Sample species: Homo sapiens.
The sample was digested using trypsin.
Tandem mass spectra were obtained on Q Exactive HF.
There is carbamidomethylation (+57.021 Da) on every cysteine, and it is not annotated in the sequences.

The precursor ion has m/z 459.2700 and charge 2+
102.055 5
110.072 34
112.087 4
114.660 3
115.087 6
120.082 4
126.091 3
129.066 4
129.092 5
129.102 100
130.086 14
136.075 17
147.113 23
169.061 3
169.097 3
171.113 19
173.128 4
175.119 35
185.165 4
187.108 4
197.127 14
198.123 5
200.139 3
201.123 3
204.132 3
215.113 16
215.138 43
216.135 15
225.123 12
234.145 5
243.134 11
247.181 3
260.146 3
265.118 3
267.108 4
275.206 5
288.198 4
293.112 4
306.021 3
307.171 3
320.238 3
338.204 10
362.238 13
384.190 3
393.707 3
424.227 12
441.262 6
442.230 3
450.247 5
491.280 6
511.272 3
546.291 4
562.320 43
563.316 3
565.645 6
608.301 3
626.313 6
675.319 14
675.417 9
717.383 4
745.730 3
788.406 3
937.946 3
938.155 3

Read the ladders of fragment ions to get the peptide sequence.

The precursor appears at m/z 459.2700 with charge 2+; its neutral mass is 916.525 Da.

The y series goes from the C-terminus, and its starting value is water plus a proton (19.018):
y1 147.113: +128.095 = K
y2 275.206: +128.093 = K
y3 362.238: +87.032 = S
y4 491.280: +129.042 = E
y5 562.320: +71.040 = A
y6 675.417: +113.097 = L/I
From the last y ion to the whole peptide (MH+): 242.12 = a gap consistent with E + L/I, or N + Q

What the steps support is <242.12>LAESKK; they leave the rest open. L = Leu or Ile.

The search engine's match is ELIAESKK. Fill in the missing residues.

- EL: calculated 242.127, observed 242.12
Whole peptide: calculated 916.523 Da, measured 916.525.

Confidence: very strong, 99%
Annotation:
mz,ion
102.055,a1+
129.102,y1-H2O+
130.086,y1-NH3+
147.113,y1+
215.138,a2+
225.123,b2-H2O+
243.134,b2+
275.206,y2+
338.204,y6++
362.238,y3+
491.280,y4+
562.320,y5+
675.417,y6+